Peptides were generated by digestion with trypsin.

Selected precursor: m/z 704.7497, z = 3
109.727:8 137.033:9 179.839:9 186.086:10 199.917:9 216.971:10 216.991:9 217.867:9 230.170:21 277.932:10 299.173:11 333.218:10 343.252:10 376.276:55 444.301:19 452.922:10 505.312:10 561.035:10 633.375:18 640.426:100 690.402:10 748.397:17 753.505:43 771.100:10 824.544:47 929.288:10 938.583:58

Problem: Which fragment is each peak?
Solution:
376.28 y1+ +K(tmt)
505.31 y2+ +E
633.38 y3+ +Q
748.40 y4+ +D
343.25 b1+ +(tmt)-L
444.30 b2+ +T
640.43 b4+ +PV
753.51 b5+ +L
824.54 b6+ +A
938.58 b7+ +N
186.09 int AN
299.17 int LAN
230.17 intact tag

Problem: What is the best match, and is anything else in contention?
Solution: (tmt)-LTPVLANILEADQEK(tmt) (confidence 99%)

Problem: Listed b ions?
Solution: b1, b2, b4, b5, b6 and b7.

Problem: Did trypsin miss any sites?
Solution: Count: 0.

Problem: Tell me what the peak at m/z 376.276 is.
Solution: For m/z 376.276, the assignment is y1+: the last residue (K), charge 1+.

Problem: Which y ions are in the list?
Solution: y1, y2, y3 and y4.